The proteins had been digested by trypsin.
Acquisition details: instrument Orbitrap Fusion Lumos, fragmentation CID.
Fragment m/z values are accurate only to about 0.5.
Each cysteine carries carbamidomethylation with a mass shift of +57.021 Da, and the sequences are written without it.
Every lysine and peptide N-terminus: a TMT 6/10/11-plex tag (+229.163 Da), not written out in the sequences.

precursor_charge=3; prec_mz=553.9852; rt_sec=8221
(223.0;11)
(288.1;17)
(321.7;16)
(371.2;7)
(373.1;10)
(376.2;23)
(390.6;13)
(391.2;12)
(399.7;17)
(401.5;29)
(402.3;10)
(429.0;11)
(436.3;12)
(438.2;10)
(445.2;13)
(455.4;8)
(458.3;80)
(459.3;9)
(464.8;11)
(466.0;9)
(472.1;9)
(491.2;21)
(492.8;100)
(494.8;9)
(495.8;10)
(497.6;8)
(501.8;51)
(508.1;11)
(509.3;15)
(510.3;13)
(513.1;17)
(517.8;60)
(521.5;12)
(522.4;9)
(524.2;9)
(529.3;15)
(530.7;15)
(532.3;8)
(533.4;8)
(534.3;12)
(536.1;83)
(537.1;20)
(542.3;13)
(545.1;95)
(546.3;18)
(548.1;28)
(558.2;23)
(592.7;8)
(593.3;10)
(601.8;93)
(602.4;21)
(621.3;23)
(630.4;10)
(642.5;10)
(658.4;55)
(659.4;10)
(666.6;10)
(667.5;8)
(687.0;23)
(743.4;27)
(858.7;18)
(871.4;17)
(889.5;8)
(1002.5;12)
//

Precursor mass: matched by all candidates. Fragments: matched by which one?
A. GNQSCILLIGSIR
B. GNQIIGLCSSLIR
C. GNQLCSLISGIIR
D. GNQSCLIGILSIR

It's C: GNQLCSLISGIIR.

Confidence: almost certain, 99%
Peak assignments: 288.1 = y2, 373.1 = a2, 445.2 = b6^2+, 458.3 = y4, 459.3 = y4 M+1, 492.8 = b7-H2O^2+, 501.8 = b7^2+, 529.3 = b3, 545.1 = y5, 548.1 = precursor-H2O^3+, 601.8 = b9^2+, 630.4 = y11^2+ or b10^2+, 642.5 = b4, 658.4 = y6, 659.4 = y6 M+1, 687.0 = b11^2+, 743.4 = b12^2+, 858.7 = y8, 889.5 = b6, 1002.5 = b7